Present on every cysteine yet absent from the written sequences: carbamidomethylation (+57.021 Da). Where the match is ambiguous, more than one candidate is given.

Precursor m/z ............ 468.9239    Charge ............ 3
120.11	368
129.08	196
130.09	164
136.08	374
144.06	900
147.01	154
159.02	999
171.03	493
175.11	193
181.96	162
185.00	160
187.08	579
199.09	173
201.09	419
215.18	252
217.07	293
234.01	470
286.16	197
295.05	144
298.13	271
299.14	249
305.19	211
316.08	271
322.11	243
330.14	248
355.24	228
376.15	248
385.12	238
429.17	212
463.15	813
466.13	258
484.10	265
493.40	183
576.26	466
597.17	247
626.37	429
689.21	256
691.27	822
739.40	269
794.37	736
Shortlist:
#1 SVVSEIVDLSAASK - 99%
Elemental formula: C60H105N15O23
Mass error: -0.6 ppm
Matched intensity: 43%
Order not shown by the fragments: S1-V2, S4-V7
Fragment matches:
120.11	368 [n/a]
129.08	196 [y1-H2O]
130.09	164 [n/a]
136.08	374 [n/a]
144.06	900 [n/a]
147.01	154 [y1]
159.02	999 [a2]
171.03	493 [n/a]
175.11	193 [n/a]
181.96	162 [n/a]
185.00	160 [n/a]
187.08	579 [b2]
199.09	173 [n/a]
201.09	419 [n/a]
215.18	252 [n/a]
217.07	293 [y2-NH3]
234.01	470 [y2]
286.16	197 [b3]
295.05	144 [n/a]
298.13	271 [n/a]
299.14	249 [n/a]
305.19	211 [y3]
316.08	271 [n/a]
322.11	243 [n/a]
330.14	248 [n/a]
355.24	228 [n/a]
376.15	248 [y4]
385.12	238 [n/a]
429.17	212 [n/a]
463.15	813 [y5]
466.13	258 [n/a]
484.10	265 [b5-H2O]
493.40	183 [n/a]
576.26	466 [y6]
597.17	247 [b6-H2O]
626.37	429 [n/a]
689.21	256 [n/a]
691.27	822 [y7]
739.40	269 [n/a]
794.37	736 [n/a]

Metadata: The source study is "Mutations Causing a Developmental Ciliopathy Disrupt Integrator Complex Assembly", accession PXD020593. The study covers Drosophila melanogaster and Homo sapiens. Sample details: strain: S2. Protease used: trypsin. The peptides were measured on Orbitrap Fusion. Expect fragment mass errors of up to 0.5 m/z.